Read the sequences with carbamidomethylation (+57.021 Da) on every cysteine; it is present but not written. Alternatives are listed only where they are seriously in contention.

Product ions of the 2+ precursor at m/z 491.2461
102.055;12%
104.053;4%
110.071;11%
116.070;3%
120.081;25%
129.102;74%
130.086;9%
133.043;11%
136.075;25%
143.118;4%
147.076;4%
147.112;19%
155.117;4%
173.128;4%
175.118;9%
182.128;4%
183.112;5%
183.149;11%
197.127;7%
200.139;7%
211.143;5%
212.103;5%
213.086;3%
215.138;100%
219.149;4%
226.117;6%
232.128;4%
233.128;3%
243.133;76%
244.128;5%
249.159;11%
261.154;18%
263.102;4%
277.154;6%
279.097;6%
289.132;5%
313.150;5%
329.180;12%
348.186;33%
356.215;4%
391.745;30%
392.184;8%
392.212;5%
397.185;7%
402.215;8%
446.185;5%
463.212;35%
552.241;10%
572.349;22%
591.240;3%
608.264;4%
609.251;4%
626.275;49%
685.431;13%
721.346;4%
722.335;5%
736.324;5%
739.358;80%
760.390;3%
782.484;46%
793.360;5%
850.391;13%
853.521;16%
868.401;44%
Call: IELYDSNK - very high, 99%
Mods: none | Precursor error: -3.9 ppm | Neutral mass: 980.478 Da
Assigned peaks:
102.055;12% [imm. E]
104.053;4% [?]
110.071;11% [?]
116.070;3% [?]
120.081;25% [?]
129.102;74% [y1-H2O]
130.086;9% [y1-NH3]
133.043;11% [?]
136.075;25% [imm. Y]
143.118;4% [?]
147.076;4% [?]
147.112;19% [y1]
155.117;4% [?]
173.128;4% [?]
175.118;9% [?]
182.128;4% [?]
183.112;5% [?]
183.149;11% [?]
197.127;7% [?]
200.139;7% [?]
211.143;5% [?]
212.103;5% [?]
213.086;3% [?]
215.138;100% [a2]
219.149;4% [?]
226.117;6% [?]
232.128;4% [?]
233.128;3% [?]
243.133;76% [b2]
244.128;5% [y2-NH3]
249.159;11% [int. LY-CO]
261.154;18% [y2]
263.102;4% [?]
277.154;6% [int. LY]
279.097;6% [int. YD]
289.132;5% [?]
313.150;5% [?]
329.180;12% [?]
348.186;33% [y3]
356.215;4% [b3]
391.745;30% [?]
392.184;8% [?]
392.212;5% [?]
397.185;7% [?]
402.215;8% [?]
446.185;5% [y4-NH3]
463.212;35% [y4]
552.241;10% [?]
572.349;22% [?]
591.240;3% [?]
608.264;4% [y5-H2O]
609.251;4% [y5-NH3]
626.275;49% [y5]
685.431;13% [?]
721.346;4% [?]
722.335;5% [y6-NH3]
736.324;5% [?]
739.358;80% [y6]
760.390;3% [?]
782.484;46% [?]
793.360;5% [?]
850.391;13% [y7-H2O]
853.521;16% [?]
868.401;44% [y7]

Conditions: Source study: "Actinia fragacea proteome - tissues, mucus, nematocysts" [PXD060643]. Source species: Actinia fragacea. Recorded for this sample: extract: SDT buffer protein extract, trypsin digest. Digestion of the proteins employed trypsin. Setup: Q Exactive HF, HCD.